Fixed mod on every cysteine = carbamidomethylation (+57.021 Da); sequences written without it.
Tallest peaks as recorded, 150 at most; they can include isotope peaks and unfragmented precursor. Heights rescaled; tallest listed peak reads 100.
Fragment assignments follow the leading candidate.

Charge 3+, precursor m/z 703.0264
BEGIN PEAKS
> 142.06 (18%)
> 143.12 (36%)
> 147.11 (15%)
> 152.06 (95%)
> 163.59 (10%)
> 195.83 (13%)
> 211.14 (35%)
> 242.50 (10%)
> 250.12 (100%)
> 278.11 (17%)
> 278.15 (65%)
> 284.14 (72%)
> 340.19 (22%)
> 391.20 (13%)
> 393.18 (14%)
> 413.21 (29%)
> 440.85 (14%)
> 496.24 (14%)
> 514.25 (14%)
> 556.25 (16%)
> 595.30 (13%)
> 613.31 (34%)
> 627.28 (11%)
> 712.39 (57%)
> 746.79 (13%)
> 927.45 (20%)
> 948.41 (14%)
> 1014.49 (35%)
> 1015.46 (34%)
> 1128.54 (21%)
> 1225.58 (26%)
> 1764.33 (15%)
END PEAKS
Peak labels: 147.11 y1, 278.15 y2, 393.18 y3, 556.25 y4, 627.28 y5, 1015.46 y9, 1128.54 y10, 1225.58 y11, 143.12 a2, 340.19 int PLE, 413.21 int PSLD, 514.25 int PSLDT
Best hit: AVPSLDTVVPLESTAAYN[Deamidated]MK - good, 90%
Theoretical neutral mass: 2106.0555 Da
Matched intensity: 33%
Cleavages seen: 8 of 19
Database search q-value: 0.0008
Protein: Propionyl-CoA carboxylase beta chain, mitochondrial (pccb-1, Q20676)
Organism: Caenorhabditis elegans
Stretches of unproven order: A1-V9, E12-A15

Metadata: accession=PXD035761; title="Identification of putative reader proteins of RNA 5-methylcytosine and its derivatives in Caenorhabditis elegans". Sample species: Caenorhabditis elegans. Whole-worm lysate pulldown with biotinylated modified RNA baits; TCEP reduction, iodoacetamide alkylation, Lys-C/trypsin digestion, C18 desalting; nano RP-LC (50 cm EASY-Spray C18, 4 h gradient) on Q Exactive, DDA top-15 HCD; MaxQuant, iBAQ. The sample: material: whole worm lysate, RNA bait pulldown; time: gravid adult; medium: NGM plates with E. coli HB101. The protease here was trypsin. The instrument was Q Exactive. These are deconvoluted peaks, so an ion of higher charge, the precursor included, can appear at its 1+ m/z.